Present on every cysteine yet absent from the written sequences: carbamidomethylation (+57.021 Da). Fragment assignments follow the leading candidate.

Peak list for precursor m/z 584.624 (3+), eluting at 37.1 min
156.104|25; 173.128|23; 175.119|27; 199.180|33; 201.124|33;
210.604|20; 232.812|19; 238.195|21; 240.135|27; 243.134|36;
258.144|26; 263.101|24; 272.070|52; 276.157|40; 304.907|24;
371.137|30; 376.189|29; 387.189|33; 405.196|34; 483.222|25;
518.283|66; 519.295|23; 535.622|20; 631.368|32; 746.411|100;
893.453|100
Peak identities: 276.157 y2 +EK; 405.196 y3 +E; 518.283 y4 +I; 631.368 y5 +I; 893.453 y7 +FD; 258.144 b2 +EK; 387.189 b3 +E; 240.135 b2-H2O; 483.222 b4-H2O; 243.134 int IE; 263.101 int FD; 376.189 int IFD
Leading candidate: EKENMNIFDIIEEK [very strong, 99%]
Molecular formula: C76H122N18O27S
Monoisotopic mass: 1750.8448 Da
Matched intensity: 51%
Bond coverage: 7 of 13
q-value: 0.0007
Observed mass: 1750.850 Da
Order not fixed by the main ion series: E1-K2, N4-I7, F8-D9, E13-K14

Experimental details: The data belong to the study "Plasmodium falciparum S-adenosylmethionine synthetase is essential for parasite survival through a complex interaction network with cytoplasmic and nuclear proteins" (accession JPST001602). Sample conditions: organism: Plasmodium falciparum; strain: NF54; extract: streptavidin pull-down of biotinylated proteins; method: nanoLC-MS/MS Orbitrap Exploris 480 DDA positive mode. For digestion, trypsin was used. Fragmentation used: HCD.